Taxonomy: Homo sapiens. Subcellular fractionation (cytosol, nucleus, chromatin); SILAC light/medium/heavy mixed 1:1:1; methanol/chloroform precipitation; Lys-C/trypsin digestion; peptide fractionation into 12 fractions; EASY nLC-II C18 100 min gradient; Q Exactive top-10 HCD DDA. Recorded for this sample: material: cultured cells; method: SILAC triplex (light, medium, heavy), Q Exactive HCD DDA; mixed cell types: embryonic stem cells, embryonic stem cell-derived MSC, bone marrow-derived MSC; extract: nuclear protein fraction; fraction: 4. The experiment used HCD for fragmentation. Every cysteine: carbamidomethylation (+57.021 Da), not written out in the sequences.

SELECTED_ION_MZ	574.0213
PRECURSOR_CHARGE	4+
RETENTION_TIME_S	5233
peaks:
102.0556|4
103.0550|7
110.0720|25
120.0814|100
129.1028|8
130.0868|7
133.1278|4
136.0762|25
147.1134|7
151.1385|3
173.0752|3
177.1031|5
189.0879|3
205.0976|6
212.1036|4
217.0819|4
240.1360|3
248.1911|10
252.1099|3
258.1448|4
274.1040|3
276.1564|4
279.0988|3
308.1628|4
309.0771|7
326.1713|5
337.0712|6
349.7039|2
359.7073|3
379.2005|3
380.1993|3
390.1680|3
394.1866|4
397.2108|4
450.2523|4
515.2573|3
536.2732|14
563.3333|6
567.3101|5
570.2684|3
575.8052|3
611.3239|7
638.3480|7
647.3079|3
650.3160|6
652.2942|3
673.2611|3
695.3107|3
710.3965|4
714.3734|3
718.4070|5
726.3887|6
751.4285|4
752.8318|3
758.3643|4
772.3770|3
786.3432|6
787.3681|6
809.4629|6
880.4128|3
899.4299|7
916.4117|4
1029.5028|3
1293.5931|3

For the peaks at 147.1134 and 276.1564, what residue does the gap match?
Gap: 129.0430 | Match: glutamate (E) | Residue mass: 129.0426

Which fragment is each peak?
147.1134 -> y1 +K, 276.1564 -> y2 +E, 536.2732 -> y4 +PY, 650.3160 -> y5 +N, 787.3681 -> y6 +H, 394.1866 -> y6^2, 916.4117 -> y7 +E, 1029.5028 -> y8 +L, 515.2573 -> y8^2, 1293.5931 -> y10 +TY, 647.3079 -> y10^2, 772.3770 -> y12^2 +HI, 880.4128 -> y14^2 +SE, 205.0976 -> b2 +FG, 129.1028 -> y1-H2O, 130.0868 -> y1-NH3, 258.1448 -> y2-H2O, 177.1031 -> a2, 189.0879 -> SE-CO internal, 212.1036 -> NP internal, 217.0819 -> SE internal, 252.1099 -> HN internal, 390.1680 -> PYE internal, 102.0556 -> immonium E, 110.0720 -> immonium H, 120.0814 -> immonium F, 136.0762 -> immonium Y

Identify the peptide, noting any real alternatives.
FGTNNSEHITYLEHNPYEK
Estimated confidence: almost certain

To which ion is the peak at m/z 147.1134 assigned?
The signal at m/z 147.1134 is annotated y1: the last residue (K), charge 1+.

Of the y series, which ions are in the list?
y1, y2, y4, y5, y6, y7, y8, y10, y12 and y14.